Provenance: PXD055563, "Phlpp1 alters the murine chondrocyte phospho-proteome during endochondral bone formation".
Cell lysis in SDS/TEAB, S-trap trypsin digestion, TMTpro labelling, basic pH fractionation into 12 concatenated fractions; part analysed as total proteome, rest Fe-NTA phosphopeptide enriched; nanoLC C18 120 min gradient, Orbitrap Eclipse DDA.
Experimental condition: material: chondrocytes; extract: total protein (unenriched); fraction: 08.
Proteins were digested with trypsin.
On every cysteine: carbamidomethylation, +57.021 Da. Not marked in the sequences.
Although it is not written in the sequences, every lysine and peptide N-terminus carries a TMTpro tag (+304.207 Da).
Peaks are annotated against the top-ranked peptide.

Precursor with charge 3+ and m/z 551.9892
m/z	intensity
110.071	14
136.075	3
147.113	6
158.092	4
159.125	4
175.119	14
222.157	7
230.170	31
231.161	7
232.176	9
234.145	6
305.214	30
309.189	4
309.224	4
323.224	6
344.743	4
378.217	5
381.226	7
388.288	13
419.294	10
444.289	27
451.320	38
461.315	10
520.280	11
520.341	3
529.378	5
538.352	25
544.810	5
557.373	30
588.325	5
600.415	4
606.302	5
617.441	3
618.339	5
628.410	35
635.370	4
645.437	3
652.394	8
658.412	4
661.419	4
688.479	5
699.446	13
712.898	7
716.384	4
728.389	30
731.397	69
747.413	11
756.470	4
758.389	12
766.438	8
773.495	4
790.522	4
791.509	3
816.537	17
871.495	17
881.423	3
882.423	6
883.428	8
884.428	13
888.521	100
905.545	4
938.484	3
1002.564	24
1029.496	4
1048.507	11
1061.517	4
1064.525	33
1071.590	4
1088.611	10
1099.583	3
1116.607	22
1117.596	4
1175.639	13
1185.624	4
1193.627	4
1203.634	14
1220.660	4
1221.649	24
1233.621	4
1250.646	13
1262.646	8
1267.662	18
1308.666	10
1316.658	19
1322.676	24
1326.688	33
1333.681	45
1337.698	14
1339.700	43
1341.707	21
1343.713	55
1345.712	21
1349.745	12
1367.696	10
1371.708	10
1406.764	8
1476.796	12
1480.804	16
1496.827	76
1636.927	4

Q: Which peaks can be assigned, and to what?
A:
451.320,y1
538.352,y2
652.394,y3
766.438,y4
938.484,y6
461.315,b1
231.161,b1^2+
645.437,b3
323.224,b3^2+
773.495,b5
888.521,b6
1002.564,b7
1116.607,b8
1203.634,b9
520.341,y2-18
635.370,y3-17
1175.639,y9-18
588.325,y9-18^2+
557.373,b2-17
628.410,b3-17
699.446,b4-17
756.470,b5-17
871.495,b6-17
1099.583,b8-17
1185.624,b9-18
617.441,a3
1088.611,a8
305.214,tag ion

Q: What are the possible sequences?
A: RLAAGDNNSK
Confidence: high, 99%